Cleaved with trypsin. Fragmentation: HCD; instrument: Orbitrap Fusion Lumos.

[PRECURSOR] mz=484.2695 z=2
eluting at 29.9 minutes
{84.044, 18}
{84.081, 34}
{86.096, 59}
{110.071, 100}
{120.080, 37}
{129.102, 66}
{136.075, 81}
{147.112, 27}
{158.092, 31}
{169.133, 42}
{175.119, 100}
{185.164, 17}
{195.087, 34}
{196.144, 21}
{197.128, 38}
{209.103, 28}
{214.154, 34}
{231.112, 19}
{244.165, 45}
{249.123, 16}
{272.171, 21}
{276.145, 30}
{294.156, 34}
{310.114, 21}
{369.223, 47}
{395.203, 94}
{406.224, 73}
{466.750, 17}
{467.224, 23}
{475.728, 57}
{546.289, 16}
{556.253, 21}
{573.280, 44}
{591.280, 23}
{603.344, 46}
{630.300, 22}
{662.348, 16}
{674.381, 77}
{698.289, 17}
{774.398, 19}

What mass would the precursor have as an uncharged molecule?
Applying (m/z − 1.00728) × 2 yields 966.524 Da.

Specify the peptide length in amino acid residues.
It has 9 residues.

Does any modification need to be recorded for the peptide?
None.

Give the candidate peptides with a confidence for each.
  GVHASEIVR, secure

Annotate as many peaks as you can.
immonium H 110.071
y1 175.119
internal VHAS 395.203
y6 674.381
y7^2 406.224
a2 129.102
immonium L/I 86.096
y5 603.344
b3 294.156
y1-17 158.092
b3-18 276.145
immonium E-18 84.044

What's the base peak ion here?
The ion immonium H gives the peak at m/z 110.071; it corresponds to the immonium ion of histidine.

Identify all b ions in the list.
b3.

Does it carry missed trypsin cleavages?
None present.